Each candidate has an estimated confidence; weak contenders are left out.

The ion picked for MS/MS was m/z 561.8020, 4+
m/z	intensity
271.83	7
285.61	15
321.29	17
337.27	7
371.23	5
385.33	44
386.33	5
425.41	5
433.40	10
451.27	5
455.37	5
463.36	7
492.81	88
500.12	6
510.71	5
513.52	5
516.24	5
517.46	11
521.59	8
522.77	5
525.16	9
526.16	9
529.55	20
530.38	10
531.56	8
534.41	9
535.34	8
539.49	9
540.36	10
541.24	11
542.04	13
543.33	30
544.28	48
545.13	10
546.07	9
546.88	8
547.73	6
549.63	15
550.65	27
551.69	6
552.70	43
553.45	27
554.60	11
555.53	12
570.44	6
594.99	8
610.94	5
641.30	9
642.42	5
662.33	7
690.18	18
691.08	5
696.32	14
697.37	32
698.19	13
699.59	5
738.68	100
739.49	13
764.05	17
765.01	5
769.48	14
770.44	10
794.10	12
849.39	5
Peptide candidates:
  [TMTpro]-QHAQPPK[TMTpro]PSSDSSGGR [probable]
Mods: a TMTpro tag on the N-terminus and a TMTpro tag on K7
Matched intensity: 34%
Cleavages seen: 7 of 15
Protein: TBC domain-containing protein kinase-like protein (TBCK, Q8TEA7)
What each peak is:
321.29,b3++
385.33,b4++
425.41,y9++
433.40,b1
463.36,y5
492.81,y12+++
570.44,b2
641.30,b3 or y10++
690.18,y11++
738.68,y12++
769.48,b4
849.39,y9

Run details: Taxon: Homo sapiens. The digest was prepared with trypsin. Instrument and fragmentation method: Orbitrap Fusion, CID. Fragment tolerance: 0.5 m/z.